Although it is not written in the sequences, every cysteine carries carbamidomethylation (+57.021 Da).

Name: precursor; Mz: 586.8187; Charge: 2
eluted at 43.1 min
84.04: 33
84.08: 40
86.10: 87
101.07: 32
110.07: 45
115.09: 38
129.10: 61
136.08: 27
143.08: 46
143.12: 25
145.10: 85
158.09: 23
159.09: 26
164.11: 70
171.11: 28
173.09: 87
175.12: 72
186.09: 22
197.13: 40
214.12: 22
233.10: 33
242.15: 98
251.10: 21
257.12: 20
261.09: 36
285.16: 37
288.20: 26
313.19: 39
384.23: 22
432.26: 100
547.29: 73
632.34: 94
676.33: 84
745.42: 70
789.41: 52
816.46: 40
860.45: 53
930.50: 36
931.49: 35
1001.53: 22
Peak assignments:
- y(1) +R, 175.12
- y(2) +L, 288.20
- y(4) +GS, 432.26
- y(5) +N[Deamidated], 547.29
- y(6) +E, 676.33
- y(7) +I, 789.41
- y(8) +A, 860.45
- y(9) +A, 931.49
- b(2) +AA, 143.08
- b(3) +V, 242.15
- b(4) +A, 313.19
- b(5) +A, 384.23
- y(1)-NH3, 158.09
- a(2), 115.09
- internal AV-CO, 143.12
- internal AV, 171.11
- imm E-H2O, 84.04
- imm L/I, 86.10
Best hit: AAVAAIEN[Deamidated]GSLR
Certainty: 0.99
Mass error: +2.7 ppm
Share of listed intensity explained: 49%
Bonds covered: 9 of 11
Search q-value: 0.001
Taxon: Toxoplasma gondii
Measured neutral mass: 1171.623 Da
Order not shown by the fragments: G9-S10

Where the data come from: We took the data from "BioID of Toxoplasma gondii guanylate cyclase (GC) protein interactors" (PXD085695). The sample under study is from Toxoplasma gondii RH. Sample details: strain: RH; material: tachyzoites (purified from human foreskin fibroblasts); treatment: biotin 160 µM; time: 18 h; medium: D10 medium on human foreskin fibroblasts; extract: streptavidin pull-down of biotinylated proteins, on-bead trypsin digest. The protease here was trypsin. The measurements were made on Q Exactive.